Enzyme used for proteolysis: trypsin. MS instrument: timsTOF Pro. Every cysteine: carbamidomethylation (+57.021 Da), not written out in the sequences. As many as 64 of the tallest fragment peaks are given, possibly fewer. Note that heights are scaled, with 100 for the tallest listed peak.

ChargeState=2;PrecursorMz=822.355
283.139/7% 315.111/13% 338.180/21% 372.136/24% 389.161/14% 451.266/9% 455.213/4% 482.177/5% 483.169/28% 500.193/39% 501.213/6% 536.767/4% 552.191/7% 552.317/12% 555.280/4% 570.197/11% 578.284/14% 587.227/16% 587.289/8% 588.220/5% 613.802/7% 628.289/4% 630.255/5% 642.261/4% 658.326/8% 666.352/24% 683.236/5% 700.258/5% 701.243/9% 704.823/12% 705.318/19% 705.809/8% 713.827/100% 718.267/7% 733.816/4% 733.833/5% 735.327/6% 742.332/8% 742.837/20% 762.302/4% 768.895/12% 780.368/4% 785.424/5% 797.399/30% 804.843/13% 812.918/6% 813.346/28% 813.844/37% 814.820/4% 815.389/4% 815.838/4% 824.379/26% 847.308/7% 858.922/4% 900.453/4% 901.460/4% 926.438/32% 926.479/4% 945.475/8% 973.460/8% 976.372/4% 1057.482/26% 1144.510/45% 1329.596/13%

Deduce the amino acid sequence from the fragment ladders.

The precursor at m/z 822.355, charge 2+, has a neutral mass of 1642.695 Da.

The y series goes from the C-terminus, and its starting value is water plus a proton (19.018):
y2 338.180: +319.162 = a gap that may be R + Y (this step gives no order)
y3 451.266: +113.086 = L/I
y4 552.317: +101.051 = T
y5 666.352: +114.035 = N
y6 797.399: +131.047 = M
y7 926.438: +129.039 = E
y8 1057.482: +131.044 = M
y9 1144.510: +87.028 = S
y11 1329.596: +185.086 = a gap that may be A + N, or G + Q (this step gives no order)
Last y -> MH+ (whole peptide): 314.11 = an unread stretch

b-ion series, N-terminus onward, starting at 1.007 (a proton):
b(n) 315.111: +314.104 = an unread stretch
b(n) 372.136: +57.025 = G
b(n) 500.193: +128.057 = Q
b(n) 587.227: +87.034 = S
b(n) 718.267: +131.040 = M
b(n) 847.308: +129.041 = E

Together the steps give [314.104]GQSMEMNTL[319.162], with each open stretch written as its mass. I and L are not distinguished.

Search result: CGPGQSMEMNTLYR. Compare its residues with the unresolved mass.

314.104 = C[Carbamidomethyl]GP (calculated 314.105)
319.162 = YR (calculated 319.164)
Its calculated mass is 1642.690 Da, and the precursor gives 1642.695.

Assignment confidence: 0.99
Identified fragments:
internal-PGQ	283.14
b3	315.11
y2	338.18
b4	372.14
y3	451.27
y7-NH3++	455.21
b5-H2O	482.18
b5-NH3	483.17
b5	500.19
internal-PGQSM	501.21
y4	552.32
b6-NH3	570.20
b6	587.23
internal-PGQSME	630.26
y5	666.35
b7-H2O	700.26
b7-NH3	701.24
y12-H2O++	704.82
y12-NH3++	705.32
y12++	713.83
b7	718.27
y13-NH3++	733.82
y13++	742.33
y6-NH3	780.37
y6	797.40
precursor-H2O++	813.35
precursor-NH3++	813.84
b8	847.31
y7	926.44
y8	1057.48
y9	1144.51
y11	1329.60